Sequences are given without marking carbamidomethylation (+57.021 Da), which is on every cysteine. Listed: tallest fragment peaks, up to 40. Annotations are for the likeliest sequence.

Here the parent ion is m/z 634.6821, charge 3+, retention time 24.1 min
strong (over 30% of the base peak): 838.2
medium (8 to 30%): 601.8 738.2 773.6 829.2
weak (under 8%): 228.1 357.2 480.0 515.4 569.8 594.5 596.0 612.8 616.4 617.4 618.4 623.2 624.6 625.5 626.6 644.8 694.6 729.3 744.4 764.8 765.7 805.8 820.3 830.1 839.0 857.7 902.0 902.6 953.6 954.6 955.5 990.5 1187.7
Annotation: [(838.2, "y15 2+"), (773.6, "y14 2+"), (829.2, "y15-H2O 2+ or b8"), (601.8, "y16 3+"), (738.2, "y13 2+"), (694.6, "y12 2+"), (744.4, "y6"), (357.2, "b3"), (480.0, "y8 2+"), (644.8, "y11 2+"), (228.1, "b2")]
Call: VKEASVTNDTLNNQIKK (99%)
Error: +1.4 ppm | Explained intensity: 77% | From protein: D-aminoacyl-tRNA deacylase (dtd, A6QHH5) | Organism: Staphylococcus aureus | Measured neutral mass: 1901.024 Da | Order taken from the database: T7-D9, T10-L11, N12-K17

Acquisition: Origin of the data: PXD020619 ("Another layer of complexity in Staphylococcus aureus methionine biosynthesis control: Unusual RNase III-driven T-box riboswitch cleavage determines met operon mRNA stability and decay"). The sample was obtained from Staphylococcus aureus subsp. aureus str. Newman. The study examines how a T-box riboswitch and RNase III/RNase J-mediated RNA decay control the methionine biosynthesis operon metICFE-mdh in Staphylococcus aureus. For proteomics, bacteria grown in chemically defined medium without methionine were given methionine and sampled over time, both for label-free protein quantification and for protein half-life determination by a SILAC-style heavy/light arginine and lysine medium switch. Sample conditions: strain: Newman; material: cells; medium: chemically defined medium without methionine; treatment: methionine addition after methionine deprivation; dose: 10 mM methionine; time: 60 min after methionine addition; method: Orbitrap Elite, label-free. Enzyme: trypsin. The technique used to fragment the peptides was CID. Expect fragment mass errors of up to 0.5 m/z.